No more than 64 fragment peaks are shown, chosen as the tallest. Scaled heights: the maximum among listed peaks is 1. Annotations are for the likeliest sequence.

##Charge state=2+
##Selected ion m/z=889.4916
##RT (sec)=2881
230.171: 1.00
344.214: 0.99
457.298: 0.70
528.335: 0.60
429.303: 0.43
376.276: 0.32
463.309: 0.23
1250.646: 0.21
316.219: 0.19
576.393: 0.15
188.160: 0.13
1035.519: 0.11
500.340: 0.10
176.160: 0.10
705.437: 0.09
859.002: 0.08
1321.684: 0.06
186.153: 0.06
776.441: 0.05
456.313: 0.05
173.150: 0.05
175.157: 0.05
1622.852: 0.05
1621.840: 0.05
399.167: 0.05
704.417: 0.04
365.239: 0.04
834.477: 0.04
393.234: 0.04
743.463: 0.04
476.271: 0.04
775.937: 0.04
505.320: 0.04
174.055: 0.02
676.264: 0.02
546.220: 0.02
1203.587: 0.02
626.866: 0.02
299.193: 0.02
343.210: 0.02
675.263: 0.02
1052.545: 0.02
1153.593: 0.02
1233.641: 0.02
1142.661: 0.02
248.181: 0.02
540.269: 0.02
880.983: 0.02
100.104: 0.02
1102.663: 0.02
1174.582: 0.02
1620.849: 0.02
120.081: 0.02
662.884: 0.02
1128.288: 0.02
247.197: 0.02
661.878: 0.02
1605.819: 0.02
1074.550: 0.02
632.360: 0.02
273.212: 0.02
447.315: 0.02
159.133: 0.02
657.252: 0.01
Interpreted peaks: 376.276: y1, 463.309: y2, 576.393: y3, 705.437: y4, 834.477: y5, 1052.545: y6, 1153.593: y7, 1250.646: y8, 1321.684: y9, 344.214: b1, 457.298: b2, 528.335: b3, 1035.519: y6-NH3, 316.219: a1, 429.303: a2, 500.340: a3, 880.983: p-NH3^2, 546.220: int PTW[+31.9898]E, 675.263: int PTW[+31.9898]EE, 230.171: cleaved tag
Rank 1: [+229.1629]-NLAPTW[+31.9898]EELSK[+229.1629] (confidence 90%)
Molecular formula: C74[13C]8H130N16[15N]2O25 | Calculated mass: 1776.9664 Da | Explained intensity: 79% | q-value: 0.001 | Protein match: Thioredoxin domain-containing protein 5 (Txndc5, Q91W90) | Position in protein: 340-350 | Neutral mass: 1776.969 Da | Order not fixed by the main ion series: none

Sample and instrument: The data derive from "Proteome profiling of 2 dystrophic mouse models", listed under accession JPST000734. The sample material stems from Mus musculus. Protease used: trypsin. Spectra were acquired by HCD fragmentation; the instrument was Q Exactive.